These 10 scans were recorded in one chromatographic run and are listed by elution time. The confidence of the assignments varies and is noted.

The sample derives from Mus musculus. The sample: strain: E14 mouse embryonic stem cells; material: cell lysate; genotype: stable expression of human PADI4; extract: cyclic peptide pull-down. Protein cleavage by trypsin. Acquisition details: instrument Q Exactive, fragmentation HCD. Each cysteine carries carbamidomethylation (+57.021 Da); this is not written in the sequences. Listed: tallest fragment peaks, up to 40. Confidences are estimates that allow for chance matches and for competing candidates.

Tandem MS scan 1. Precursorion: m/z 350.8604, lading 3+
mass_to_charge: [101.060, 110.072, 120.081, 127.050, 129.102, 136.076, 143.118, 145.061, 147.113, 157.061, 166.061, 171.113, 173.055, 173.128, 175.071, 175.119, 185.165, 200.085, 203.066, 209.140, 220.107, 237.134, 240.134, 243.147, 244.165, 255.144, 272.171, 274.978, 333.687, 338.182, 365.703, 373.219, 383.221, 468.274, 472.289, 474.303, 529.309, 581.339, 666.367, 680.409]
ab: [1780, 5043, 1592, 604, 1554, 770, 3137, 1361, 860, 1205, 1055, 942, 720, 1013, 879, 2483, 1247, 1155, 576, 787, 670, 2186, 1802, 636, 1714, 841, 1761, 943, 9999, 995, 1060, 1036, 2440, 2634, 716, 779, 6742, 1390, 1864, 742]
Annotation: Imm-H at 110.072, internal GL-CO at 143.118, a2 at 145.061, internal GL at 171.113, b2 at 173.055, y1 at 175.119, internal VH-CO at 209.140, internal VH at 237.134, y2-NH3 at 255.144, y2 at 272.171, y6²⁺ at 333.687, y3 at 373.219, y7²⁺ at 383.221, y9²⁺ at 468.274, y4 at 472.289, y5 at 529.309, y6 at 666.367
Peptide: N[+0.9840]GLVHGVTPR
Match probability: 99%
Close rivals: none
PTMs: deamidation on N1 | Chemical formula: C45H75N15O14 | Mass error: -2.3 ppm | Explained intensity: 64% | Source protein: Protein Jumonji (Jarid2, Q62315) | Neutral mass: 1049.559 Da

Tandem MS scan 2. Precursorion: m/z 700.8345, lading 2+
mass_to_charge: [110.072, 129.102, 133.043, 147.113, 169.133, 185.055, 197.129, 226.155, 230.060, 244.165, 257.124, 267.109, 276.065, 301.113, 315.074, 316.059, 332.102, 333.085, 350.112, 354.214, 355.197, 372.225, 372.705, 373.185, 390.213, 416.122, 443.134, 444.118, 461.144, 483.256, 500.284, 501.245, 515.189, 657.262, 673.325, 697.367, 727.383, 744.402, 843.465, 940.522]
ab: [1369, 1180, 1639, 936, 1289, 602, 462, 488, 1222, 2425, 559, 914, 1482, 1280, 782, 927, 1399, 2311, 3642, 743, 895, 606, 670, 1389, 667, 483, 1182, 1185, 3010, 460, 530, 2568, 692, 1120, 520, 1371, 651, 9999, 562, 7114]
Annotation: y1-H2O at 129.102, a1 at 133.043, y1 at 147.113, internal PV-CO at 169.133, internal PV at 197.129, y2-H2O at 226.155, y2 at 244.165, internal QQ at 257.124, b2 at 276.065, internal N[+0.9840]GQ at 301.113, b3-H2O at 315.074, b3-NH3 at 316.059, b3 at 333.085, y3-H2O at 354.214, y3-NH3 at 355.197, y3 at 372.225, y6²⁺ at 372.705, internal PFQ at 373.185, b4-H2O at 443.134, b4-NH3 at 444.118, b4 at 461.144, y4-NH3 at 483.256, y4 at 500.284, internal PFQQ at 501.245, b6 at 657.262, internal PVPFQQ at 697.367, y6-NH3 at 727.383, y6 at 744.402, y7 at 843.465, y8 at 940.522
Peptide: CN[+0.9840]GQPVPFQQPK
Match probability: 99%
Close rivals: none
PTMs: deamidation on N2 | Chemical formula: C61H93N17O19S | Mass error: -0.7 ppm | Explained intensity: 81% | Source protein: Lymphocyte-specific helicase (Hells, Q60848) | Neutral mass: 1399.654 Da

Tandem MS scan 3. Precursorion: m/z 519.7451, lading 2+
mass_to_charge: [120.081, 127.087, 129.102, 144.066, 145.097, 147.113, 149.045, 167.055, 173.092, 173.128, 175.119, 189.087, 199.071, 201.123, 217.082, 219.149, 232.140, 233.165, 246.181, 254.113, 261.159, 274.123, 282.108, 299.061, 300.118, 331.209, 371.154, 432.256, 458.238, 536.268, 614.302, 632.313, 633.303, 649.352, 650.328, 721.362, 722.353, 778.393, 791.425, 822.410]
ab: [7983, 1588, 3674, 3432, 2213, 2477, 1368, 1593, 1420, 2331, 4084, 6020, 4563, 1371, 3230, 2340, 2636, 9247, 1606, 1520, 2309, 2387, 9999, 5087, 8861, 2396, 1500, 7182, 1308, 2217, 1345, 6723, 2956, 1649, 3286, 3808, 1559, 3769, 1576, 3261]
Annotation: internal TA-CO at 145.097, internal TA at 173.092, internal TV-CO at 173.128, y1 at 175.119, a2 at 189.087, b2-H2O at 199.071, internal TV at 201.123, b2 at 217.082, y2 at 232.140, b3-H2O at 300.118, y3 at 331.209, b4-H2O at 371.154, y4 at 432.256, y5-H2O at 632.313, y5-NH3 at 633.303, y5 at 650.328, y6 at 721.362, y7 at 822.410
Peptide: DTTAW[+31.9898]TVGR
Match probability: 90%
Close rivals: none
PTMs: dioxidation on W5 | Chemical formula: C43H67N13O17 | Mass error: -2.1 ppm | Explained intensity: 49% | Source protein: Importin subunit beta-1 (Kpnb1, P70168) | Neutral mass: 1037.476 Da

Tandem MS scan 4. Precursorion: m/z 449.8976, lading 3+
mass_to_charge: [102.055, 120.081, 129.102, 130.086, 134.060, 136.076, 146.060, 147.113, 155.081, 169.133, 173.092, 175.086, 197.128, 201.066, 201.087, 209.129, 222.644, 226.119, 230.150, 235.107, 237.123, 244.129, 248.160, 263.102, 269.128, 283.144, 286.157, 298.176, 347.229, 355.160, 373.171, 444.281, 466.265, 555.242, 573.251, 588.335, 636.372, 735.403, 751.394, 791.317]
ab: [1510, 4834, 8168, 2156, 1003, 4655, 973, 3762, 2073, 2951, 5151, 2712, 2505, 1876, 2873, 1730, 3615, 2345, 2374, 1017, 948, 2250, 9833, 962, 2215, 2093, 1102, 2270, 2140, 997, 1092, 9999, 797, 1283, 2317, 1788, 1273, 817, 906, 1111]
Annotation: Imm-E at 102.055, y1-H2O at 129.102, y1-NH3 at 130.086, y1 at 147.113, internal PV-CO at 169.133, a2 at 173.092, internal PV at 197.128, b2 at 201.087, y4²⁺ at 222.644, y2-H2O at 230.150, internal DK at 244.129, y2 at 248.160, internal PVT at 298.176, y3 at 347.229, internal EDK-H2O at 355.160, internal EDK at 373.171, y4 at 444.281, b5-H2O at 555.242, b5 at 573.251, b6 at 791.317
Peptide: AEDKEW[+31.9898]IPVTK
Match probability: 90%
Close rivals: none
PTMs: dioxidation on W6 | Chemical formula: C60H94N14O21 | Mass error: -0.6 ppm | Explained intensity: 65% | Source protein: Small ribosomal subunit protein uS5 (Rps2, P25444) | Neutral mass: 1346.671 Da

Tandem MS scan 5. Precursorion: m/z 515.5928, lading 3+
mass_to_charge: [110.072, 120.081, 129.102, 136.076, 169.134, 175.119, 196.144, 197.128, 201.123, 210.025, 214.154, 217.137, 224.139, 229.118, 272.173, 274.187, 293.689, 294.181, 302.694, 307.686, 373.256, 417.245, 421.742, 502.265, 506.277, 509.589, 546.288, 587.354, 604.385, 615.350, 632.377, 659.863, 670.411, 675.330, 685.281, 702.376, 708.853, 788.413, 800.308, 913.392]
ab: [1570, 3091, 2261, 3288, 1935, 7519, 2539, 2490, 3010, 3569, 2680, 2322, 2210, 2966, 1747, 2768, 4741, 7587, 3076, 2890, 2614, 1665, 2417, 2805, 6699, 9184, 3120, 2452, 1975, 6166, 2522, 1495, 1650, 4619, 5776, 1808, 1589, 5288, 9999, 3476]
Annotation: none made
Peptide: unassigned
Neutral mass: 1543.757 Da

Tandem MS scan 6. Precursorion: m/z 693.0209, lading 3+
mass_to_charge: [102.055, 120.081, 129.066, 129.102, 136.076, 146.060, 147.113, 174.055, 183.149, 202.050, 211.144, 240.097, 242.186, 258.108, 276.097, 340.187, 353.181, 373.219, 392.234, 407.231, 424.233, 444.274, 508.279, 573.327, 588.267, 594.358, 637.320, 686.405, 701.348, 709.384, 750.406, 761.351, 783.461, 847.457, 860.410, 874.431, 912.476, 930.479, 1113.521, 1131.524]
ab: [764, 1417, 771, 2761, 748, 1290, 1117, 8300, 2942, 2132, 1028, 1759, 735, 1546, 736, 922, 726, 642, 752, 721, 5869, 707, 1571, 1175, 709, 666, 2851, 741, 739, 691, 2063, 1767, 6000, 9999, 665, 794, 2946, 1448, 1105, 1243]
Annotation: a1 at 102.055, y1-H2O at 129.102, y1 at 147.113, internal PL-CO at 183.149, internal PL at 211.144, b2-H2O at 240.097, y2-H2O at 242.186, b2 at 258.108, internal GW[+31.9898] at 276.097, internal PLE at 340.187, b3-H2O at 353.181, y7-CH4SO²⁺ at 392.234, y3 at 407.231, y7²⁺ at 424.233, y4 at 508.279, y5-CH4SO at 573.327, internal PLETM[+15.9949] at 588.267, b5-H2O at 594.358, y5 at 637.320, y6-CH4SO at 686.405, internal PLETM[+15.9949]I at 701.348, b6-H2O at 709.384, y6 at 750.406, y7-CH4SO at 783.461, y7 at 847.457, b9-H2O at 1113.521, b9 at 1131.524
Peptide: EQIKLDEGW[+31.9898]VPLETM[+15.9949]IK
Match probability: 85%
Close rivals: another sequence or form - 15%
PTMs: dioxidation on W9 and oxidation on M15 | Chemical formula: C92H149N21O31S | Mass error: -1.9 ppm | Explained intensity: 69% | Source protein: Lupus La protein homolog (Ssb, P32067) | Neutral mass: 2076.041 Da

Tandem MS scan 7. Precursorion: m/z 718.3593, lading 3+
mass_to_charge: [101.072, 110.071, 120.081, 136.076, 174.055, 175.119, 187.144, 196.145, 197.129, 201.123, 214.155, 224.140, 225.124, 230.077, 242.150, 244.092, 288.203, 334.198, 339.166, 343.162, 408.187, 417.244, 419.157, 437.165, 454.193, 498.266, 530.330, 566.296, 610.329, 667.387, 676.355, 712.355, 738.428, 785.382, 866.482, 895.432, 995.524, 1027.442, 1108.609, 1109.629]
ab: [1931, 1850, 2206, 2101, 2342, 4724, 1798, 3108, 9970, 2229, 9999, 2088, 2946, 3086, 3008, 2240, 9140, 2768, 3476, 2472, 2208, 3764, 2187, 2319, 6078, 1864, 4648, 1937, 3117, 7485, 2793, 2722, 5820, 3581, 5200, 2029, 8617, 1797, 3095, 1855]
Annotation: a1 at 101.072, Imm-H at 110.071, y1 at 175.119, a2 at 214.155, b2-H2O at 224.140, b2-NH3 at 225.124, internal ND at 230.077, b2 at 242.150, internal DQ at 244.092, y2 at 288.203, y5²⁺ at 334.198, b3-NH3 at 339.166, internal LND at 343.162, y3 at 417.244, b4-NH3 at 454.193, y8²⁺ at 498.266, y4 at 530.330, b5-H2O at 566.296, y10-NH3²⁺ at 610.329, y5 at 667.387, y11²⁺ at 676.355, precursor-H2O³⁺ at 712.355, y6 at 738.428, y12²⁺ at 785.382, y7 at 866.482, y8 at 995.524, b8-H2O at 1027.442, y9 at 1108.609
Peptide: QLNDLW[+31.9898]DQIEQAHLELR
Match probability: 90%
Close rivals: none
PTMs: dioxidation on W6 | Chemical formula: C93H145N27O32 | Mass error: +0.5 ppm | Explained intensity: 77% | Neutral mass: 2152.056 Da

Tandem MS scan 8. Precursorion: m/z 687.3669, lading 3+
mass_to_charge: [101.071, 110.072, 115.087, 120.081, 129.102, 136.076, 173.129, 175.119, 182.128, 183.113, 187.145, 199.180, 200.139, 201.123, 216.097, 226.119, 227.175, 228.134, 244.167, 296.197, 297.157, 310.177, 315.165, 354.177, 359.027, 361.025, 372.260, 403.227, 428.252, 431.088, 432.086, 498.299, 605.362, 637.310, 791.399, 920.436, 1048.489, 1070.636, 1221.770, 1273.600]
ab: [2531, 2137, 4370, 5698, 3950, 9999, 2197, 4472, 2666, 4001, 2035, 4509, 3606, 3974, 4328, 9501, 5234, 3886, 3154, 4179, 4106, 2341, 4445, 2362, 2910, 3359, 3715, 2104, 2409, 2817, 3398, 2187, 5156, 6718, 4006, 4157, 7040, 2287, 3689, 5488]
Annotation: Imm-Q at 101.071, Imm-F at 120.081, y1 at 175.119, b2 at 216.097, b3-H2O at 297.157, b3 at 315.165, internal PQQ at 354.177, y3 at 403.227, b4 at 428.252, y10²⁺ at 637.310, y6 at 791.399, y7 at 920.436, y8 at 1048.489, y10 at 1273.600
Peptide: NTVILFVPQQEAW[+31.9898]VVER
Match probability: 85%
Close rivals: another sequence or form - 15%
PTMs: dioxidation on W13 | Chemical formula: C94H146N24O28 | Mass error: +2.4 ppm | Explained intensity: 37% | Source protein: Stomatin-like protein 2, mitochondrial (Stoml2, Q99JB2) | Neutral mass: 2059.079 Da

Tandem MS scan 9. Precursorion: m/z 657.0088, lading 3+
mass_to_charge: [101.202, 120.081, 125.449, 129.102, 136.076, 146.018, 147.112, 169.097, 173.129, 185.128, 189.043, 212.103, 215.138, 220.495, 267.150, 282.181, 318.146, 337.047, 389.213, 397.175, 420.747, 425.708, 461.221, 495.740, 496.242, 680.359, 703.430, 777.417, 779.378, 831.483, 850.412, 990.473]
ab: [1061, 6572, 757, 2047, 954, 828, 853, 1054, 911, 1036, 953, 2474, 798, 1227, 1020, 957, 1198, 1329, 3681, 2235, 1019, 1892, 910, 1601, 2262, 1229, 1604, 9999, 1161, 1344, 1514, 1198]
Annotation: y1-H2O at 129.102, Imm-Y at 136.076, y1 at 147.112, internal PA at 169.097, internal AI at 185.128, internal ALP at 282.181, y7²⁺ at 389.213, y3 at 397.175, y4 at 496.242, y6 at 680.359, y7 at 777.417, b7 at 779.378, b8 at 850.412, b10-H2O at 990.473
Peptide: YAICSALAASALPALVM[+31.9898]SK
Match probability: 40%
Close rivals: another sequence or form - 60%
Neutral mass: 1968.005 Da

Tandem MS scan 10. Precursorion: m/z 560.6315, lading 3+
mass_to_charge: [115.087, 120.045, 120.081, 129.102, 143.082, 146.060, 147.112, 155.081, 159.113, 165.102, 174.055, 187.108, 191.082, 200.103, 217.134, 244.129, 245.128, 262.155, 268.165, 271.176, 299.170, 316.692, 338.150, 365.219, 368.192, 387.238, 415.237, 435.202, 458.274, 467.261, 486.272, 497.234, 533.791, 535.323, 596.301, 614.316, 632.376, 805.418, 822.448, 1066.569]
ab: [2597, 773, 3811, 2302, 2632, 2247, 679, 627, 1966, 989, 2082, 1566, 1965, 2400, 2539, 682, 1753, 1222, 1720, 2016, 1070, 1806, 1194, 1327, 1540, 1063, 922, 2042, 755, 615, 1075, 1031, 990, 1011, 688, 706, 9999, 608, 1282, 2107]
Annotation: a2 at 115.087, Imm-F at 120.081, y1-H2O at 129.102, b2 at 143.082, y1 at 147.112, internal PG at 155.081, internal VS-CO at 159.113, internal VS at 187.108, b3 at 200.103, internal PF-CO at 217.134, internal GVS at 244.129, internal PF at 245.128, y5²⁺ at 268.165, a4 at 271.176, b4 at 299.170, y6²⁺ at 316.692, internal FW[+3.9949] at 338.150, y3 at 365.219, b5-H2O at 368.192, internal PGLF at 415.237, internal PFW[+3.9949] at 435.202, b6-H2O at 467.261, internal PGLFA at 486.272, y9²⁺ at 533.791, y5 at 535.323, b7-H2O at 596.301, b7 at 614.316, y6 at 632.376, y7-NH3 at 805.418, y7 at 822.448, y9 at 1066.569
Peptide: AAGVSVEPFW[+3.9949]PGLFAK
Match probability: 90%
Close rivals: none
PTMs: oxidation to kynurenine on W10 | Chemical formula: C81H118N18O21 | Mass error: +0.5 ppm | Explained intensity: 82% | Source protein: Large ribosomal subunit protein P1 (Rplp1, P47955) | Neutral mass: 1678.873 Da